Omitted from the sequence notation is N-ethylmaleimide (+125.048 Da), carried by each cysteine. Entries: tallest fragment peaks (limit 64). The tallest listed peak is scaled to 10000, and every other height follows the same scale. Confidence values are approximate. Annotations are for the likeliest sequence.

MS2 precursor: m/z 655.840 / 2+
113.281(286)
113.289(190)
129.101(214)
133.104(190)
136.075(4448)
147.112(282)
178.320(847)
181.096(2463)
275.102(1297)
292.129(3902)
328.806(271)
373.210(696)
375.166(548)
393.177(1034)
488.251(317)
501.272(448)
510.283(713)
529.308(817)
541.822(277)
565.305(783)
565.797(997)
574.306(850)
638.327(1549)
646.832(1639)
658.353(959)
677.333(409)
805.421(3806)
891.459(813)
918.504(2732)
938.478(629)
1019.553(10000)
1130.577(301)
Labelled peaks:
  1019.55 y8
  136.08 Y immonium
  292.13 b2
  805.42 y6
  918.50 y7
  646.83 prec-H2O++
  275.10 b2-NH3
  393.18 b3
  565.80 y9-NH3++
  658.35 y5
  574.31 y9++
  529.31 y4
  565.31 y9-H2O++
  510.28 y8++
  373.21 y3
  938.48 b7
  375.17 b3-H2O
  501.27 y8-H2O++
  488.25 b4-H2O
  1130.58 y9-NH3
  147.11 y1
  129.10 y1-H2O
First choice: YQTLFERPEK (prob. 0.99)
Formula: C60H91N15O18
Monoisotopic mass: 1309.6667 Da
Intensity explained: 84%
Bond coverage: 8 of 9
Order not shown by the fragments: P8-E9

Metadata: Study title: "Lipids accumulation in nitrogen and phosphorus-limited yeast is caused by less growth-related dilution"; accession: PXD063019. Species listed for the study: Yarrowia lipolytica and Rhodotorula toruloides. Conditions of this sample: strain: IFO0880; material: cells; method: label-free data-dependent acquisition, Orbitrap Fusion Lumos. Proteolysis: trypsin. Fragmentation method: HCD.